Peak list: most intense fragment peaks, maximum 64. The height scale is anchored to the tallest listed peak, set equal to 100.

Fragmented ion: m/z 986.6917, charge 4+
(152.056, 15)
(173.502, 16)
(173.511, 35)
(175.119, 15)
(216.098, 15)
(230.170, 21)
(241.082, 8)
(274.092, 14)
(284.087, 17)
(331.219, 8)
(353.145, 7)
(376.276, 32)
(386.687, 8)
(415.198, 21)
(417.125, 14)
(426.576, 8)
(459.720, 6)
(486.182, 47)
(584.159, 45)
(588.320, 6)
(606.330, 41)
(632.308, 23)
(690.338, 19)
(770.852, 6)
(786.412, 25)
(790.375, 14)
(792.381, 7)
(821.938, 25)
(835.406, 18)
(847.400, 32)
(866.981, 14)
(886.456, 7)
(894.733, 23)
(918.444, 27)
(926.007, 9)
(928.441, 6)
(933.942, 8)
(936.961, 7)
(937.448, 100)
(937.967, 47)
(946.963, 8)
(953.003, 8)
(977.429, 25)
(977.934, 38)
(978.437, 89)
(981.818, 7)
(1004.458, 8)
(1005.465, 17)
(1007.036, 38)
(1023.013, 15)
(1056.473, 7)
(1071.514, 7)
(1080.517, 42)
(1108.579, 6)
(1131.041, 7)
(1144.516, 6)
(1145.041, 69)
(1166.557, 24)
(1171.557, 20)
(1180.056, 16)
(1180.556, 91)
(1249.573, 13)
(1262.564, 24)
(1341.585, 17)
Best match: (tmt)-EASDGTGASQEPPTTDSQEAQSPGHSSAGQEGEDTLR, 0.90
Molecular formula: C154[13C]4H248N47[15N]O70
Error: -1.3 ppm
Explained intensity: 27%
Cleavages seen: 12 of 36
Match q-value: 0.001
Protein's organism: Homo sapiens
Residues whose order the peaks leave open: E1-D4, G5-T6, Q10-E11, P12-Q18, E19-S22, P23-H25, S26-A28, G29-E31, G32-L36
Identified fragments:
mz,ion
175.119,y1
216.098,internal GTG
230.170,whole tag
331.219,a1
632.308,b4
690.338,y6
770.852,y15 2+
790.375,b6
847.400,b7
894.733,y26 3+
918.444,b8
978.437,y19 2+
1004.458,y9
1005.465,b9
1144.516,y11-H2O
1249.573,y12
1262.564,b11
1341.585,y26 2+

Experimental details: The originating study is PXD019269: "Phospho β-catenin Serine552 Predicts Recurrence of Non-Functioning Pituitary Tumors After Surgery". The analysed material came from Homo sapiens. Phosphoproteomic comparison of non-functioning pituitary neuroendocrine tumours grouped as non-invasive/non-recurrent, invasive and recurrent, aiming to find phosphorylation markers of recurrence after surgery. Tumour lysates were pooled per subgroup, TMT 4-plex labelled, combined, fractionated into 12 fractions and each fraction run in duplicate. Experimental condition: material: pituitary tumour tissue; clinical group: non-functioning pituitary tumour; extract: TiO2 phosphopeptide enrichment; tmt channels: non-invasive/non-recurrent (126), invasive (127, 129), recurrent (130); fraction: bRPLC fraction 6. Protease: trypsin. Setup: LTQ Orbitrap, HCD.